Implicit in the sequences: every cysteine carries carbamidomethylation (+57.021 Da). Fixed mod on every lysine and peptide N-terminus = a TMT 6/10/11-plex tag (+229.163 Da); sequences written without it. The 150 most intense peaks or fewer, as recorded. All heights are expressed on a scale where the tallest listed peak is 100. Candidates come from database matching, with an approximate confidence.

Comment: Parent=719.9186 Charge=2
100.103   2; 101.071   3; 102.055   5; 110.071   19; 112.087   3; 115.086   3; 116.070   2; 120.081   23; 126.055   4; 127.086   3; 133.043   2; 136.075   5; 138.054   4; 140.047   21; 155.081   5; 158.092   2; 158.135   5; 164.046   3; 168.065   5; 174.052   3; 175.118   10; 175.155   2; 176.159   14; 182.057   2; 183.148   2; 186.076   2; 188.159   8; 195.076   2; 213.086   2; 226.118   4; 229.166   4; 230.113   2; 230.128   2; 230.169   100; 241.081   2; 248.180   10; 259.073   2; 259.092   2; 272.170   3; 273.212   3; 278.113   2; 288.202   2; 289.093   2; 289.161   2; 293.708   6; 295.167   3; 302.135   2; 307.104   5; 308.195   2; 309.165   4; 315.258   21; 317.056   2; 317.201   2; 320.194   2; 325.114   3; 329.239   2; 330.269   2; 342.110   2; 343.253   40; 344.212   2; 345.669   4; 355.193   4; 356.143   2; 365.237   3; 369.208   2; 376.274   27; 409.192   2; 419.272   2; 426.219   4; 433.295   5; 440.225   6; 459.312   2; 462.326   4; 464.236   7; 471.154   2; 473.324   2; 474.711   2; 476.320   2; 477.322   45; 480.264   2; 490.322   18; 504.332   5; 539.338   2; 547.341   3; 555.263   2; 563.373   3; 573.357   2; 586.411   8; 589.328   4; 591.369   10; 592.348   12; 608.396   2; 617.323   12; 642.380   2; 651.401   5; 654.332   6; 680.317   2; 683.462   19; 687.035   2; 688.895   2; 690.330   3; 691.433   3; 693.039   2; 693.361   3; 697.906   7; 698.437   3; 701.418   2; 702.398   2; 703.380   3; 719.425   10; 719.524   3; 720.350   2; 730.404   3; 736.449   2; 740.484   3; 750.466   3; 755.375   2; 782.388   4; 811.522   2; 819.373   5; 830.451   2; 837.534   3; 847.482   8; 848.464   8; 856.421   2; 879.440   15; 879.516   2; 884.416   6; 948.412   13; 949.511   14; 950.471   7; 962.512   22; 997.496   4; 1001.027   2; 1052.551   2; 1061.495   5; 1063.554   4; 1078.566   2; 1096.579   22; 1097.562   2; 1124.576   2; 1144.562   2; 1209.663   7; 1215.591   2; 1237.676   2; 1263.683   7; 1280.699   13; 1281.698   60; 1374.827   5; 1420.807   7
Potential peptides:
  LFTQQDTK [very strong, 98%]
Precursor error: -0.5 ppm
Share of listed intensity explained: 41%
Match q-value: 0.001
Organism: Nematostella vectensis
Assignments:
imm(Q): 101.071
imm(F): 120.081
intact tag: 230.169
a1+: 315.258
b1+: 343.253
y1+: 376.274
y2-H2O+: 459.312
a2+: 462.326
y2+: 477.322
b2+: 490.322
a3+: 563.373
b3-H2O+: 573.357
b3+: 591.369
y3+: 592.348
b4-H2O+: 701.418
b4-NH3+: 702.398
y4-NH3+: 703.380
b5-NH3+: 830.451
b5+: 847.482
y5+: 848.464
y6+: 949.511
b6+: 962.512
b7+: 1063.554
y7-H2O+: 1078.566
y7+: 1096.579

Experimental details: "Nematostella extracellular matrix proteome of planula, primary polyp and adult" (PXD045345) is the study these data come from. Derived from Nematostella vectensis. The sample: material: decellularized mesoglea (extracellular matrix). Digest: trypsin. Instrument for these spectra: Q Exactive.